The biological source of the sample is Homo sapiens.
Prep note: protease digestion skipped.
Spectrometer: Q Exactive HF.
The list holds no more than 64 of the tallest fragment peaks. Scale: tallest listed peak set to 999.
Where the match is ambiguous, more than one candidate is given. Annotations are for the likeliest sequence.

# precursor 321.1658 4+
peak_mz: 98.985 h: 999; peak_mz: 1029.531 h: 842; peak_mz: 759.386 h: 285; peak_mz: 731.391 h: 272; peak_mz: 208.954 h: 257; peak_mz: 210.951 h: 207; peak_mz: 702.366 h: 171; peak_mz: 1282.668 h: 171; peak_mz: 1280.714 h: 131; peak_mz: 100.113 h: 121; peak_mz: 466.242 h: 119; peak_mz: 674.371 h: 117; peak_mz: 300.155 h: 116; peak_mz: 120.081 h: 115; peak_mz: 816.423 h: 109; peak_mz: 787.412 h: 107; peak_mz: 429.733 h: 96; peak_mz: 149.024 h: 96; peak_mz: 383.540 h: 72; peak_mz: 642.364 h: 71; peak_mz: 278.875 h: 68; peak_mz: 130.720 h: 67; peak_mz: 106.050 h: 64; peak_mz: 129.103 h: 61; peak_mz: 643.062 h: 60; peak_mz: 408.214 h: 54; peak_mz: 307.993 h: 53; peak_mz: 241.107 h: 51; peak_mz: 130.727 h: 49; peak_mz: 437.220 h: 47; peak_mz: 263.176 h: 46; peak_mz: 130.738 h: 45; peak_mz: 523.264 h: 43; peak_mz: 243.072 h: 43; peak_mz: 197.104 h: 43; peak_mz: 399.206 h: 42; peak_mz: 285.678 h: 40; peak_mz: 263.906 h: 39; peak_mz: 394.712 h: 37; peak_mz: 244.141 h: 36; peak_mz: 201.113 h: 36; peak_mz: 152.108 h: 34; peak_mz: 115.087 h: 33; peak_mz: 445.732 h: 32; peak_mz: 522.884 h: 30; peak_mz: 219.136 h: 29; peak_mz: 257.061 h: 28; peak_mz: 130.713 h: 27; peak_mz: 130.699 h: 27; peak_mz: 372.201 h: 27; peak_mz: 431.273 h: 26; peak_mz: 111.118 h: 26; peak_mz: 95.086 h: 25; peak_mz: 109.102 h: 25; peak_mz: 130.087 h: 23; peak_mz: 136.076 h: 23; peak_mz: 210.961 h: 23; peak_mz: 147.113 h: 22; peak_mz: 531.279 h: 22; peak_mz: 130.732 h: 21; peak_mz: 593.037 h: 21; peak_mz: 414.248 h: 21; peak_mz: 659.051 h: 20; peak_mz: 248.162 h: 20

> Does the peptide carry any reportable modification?
The answer is no.

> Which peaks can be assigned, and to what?
106.050: y1 +S
466.242: y4 +GRF
523.264: y5 +G
702.366: b7
759.386: b8 +G
437.220: b10²⁺ +GG
1029.531: b11 +R
674.371: a7
731.391: a8
120.081: imm F

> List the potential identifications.
STRRSGGGGGRFS - almost certain, 99%

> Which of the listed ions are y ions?
y1, y4 and y5.

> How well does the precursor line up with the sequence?
With a calculated m/z of 321.1656, the error comes to +0.5 ppm.

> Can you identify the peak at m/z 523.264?
The peak at m/z 523.264 is the ion y5, which here means the last 5 residues (GGRFS), charge 1+.

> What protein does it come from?
Keratin, type II cytoskeletal 1 (KRT1, P04264), residues 35 to 47.